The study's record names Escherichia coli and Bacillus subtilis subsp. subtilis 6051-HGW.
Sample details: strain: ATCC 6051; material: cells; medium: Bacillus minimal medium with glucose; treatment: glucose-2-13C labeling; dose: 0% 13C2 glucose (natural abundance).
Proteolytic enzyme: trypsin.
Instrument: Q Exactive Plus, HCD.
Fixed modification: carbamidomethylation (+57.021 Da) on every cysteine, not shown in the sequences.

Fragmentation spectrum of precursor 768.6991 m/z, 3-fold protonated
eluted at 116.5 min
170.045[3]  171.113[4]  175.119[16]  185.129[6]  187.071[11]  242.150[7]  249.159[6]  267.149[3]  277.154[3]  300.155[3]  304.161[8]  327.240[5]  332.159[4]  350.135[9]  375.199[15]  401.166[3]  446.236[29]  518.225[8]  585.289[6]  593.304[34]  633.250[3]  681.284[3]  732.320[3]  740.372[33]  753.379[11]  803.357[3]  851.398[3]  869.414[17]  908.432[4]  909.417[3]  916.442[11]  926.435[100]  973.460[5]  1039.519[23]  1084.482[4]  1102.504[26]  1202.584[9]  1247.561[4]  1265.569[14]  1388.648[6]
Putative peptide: ALGIDDPAYGEYLGEFFAAER
Conf.: firm
Calculated mass: 2303.0746 Da; Error: +0.4 ppm; Backbone bonds with an ion: 16 of 20; Species: Bacillus subtilis; Measured neutral mass: 2303.075 Da
Ion assignments:
| m/z | ion |
|---|---|
| 175.119 | y1 |
| 304.161 | y2 |
| 375.199 | y3 |
| 446.236 | y4 |
| 593.304 | y5 |
| 740.372 | y6 |
| 869.414 | y7 |
| 926.435 | y8 |
| 1039.519 | y9 |
| 1202.584 | y10 |
| 1388.648 | y12 |
| 185.129 | b2 |
| 242.150 | b3 |
| 585.289 | b6 |
| 753.379 | b8 |
| 916.442 | b9 |
| 973.460 | b10 |
| 1102.504 | b11 |
| 1265.569 | b12 |
| 851.398 | y7-H2O |
| 908.432 | y8-H2O |
| 909.417 | y8-NH3 |
| 803.357 | y14-NH3^2 |
| 1247.561 | b12-H2O |
| 171.113 | LG internal |
| 187.071 | GE internal |
| 249.159 | YL-CO internal |
| 277.154 | YL internal |
| 300.155 | LGE internal |
| 332.159 | PAY internal |
| 350.135 | YGE internal |
| 401.166 | GIDD internal |
| 518.225 | PAYGE internal |
| 681.284 | PAYGEY internal |